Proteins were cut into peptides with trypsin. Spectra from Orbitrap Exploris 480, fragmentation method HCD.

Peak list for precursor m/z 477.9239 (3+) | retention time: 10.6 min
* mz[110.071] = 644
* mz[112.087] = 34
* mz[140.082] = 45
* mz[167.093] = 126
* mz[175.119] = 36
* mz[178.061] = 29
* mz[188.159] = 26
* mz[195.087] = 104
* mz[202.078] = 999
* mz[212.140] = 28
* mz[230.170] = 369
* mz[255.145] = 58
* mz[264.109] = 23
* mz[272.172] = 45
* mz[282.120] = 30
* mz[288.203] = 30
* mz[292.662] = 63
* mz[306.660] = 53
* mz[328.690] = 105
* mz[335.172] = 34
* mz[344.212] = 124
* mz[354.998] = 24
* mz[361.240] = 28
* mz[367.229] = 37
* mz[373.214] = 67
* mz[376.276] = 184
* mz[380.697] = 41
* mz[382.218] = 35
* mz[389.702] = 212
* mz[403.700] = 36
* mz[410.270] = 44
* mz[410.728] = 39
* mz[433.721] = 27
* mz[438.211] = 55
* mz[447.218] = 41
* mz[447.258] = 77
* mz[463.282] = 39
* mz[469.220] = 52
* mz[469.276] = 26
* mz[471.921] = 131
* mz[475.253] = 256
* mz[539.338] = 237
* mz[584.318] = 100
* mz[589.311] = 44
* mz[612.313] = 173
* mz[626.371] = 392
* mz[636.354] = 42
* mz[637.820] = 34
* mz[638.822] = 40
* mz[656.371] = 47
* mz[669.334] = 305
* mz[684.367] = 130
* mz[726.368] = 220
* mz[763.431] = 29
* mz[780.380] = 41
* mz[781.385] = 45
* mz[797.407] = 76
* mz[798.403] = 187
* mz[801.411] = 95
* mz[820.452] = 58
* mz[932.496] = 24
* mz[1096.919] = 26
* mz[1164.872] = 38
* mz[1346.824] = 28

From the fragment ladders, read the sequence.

Precursor neutral mass is 1430.750 Da (m/z 477.9239, charge state 3+).

Series: y; read from: C-terminus; start: water plus a proton (19.018):
y1 376.276: +357.258 = K(+229.16)
y2 539.338: +163.062 = Y
y3 626.371: +87.033 = S
y4 763.431: +137.060 = H
y5 820.452: +57.021 = G
Mass difference, last y ion to MH+: 611.31 = a gap that this step does not resolve

b ions in order from the N-terminus, measured from a proton (1.007):
b1 344.212: +343.205 = N with the terminal +229.16
b2 475.253: +131.041 = M
b3 612.313: +137.060 = H
b4 669.334: +57.021 = G

Assigned peptide (tmt)-NMHGHSYK(tmt), theoretical mass 1430.749 Da.

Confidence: 99%
Annotated peaks:
110.071	imm(H)
167.093	int(HG-CO)
195.087	int(HG)
230.170	whole tag
264.109	int(GHS-H2O)
282.120	int(GHS)
306.660	b3²⁺
335.172	b4²⁺
344.212	b1
373.214	y4-H2O²⁺
376.276	y1
382.218	y4²⁺
403.700	b5²⁺
410.728	y5²⁺
438.211	b6-H2O²⁺
447.218	b6²⁺
447.258	a2
471.921	prec-H2O³⁺
475.253	b2
539.338	y2
584.318	a3
612.313	b3
626.371	y3
669.334	b4
763.431	y4
820.452	y5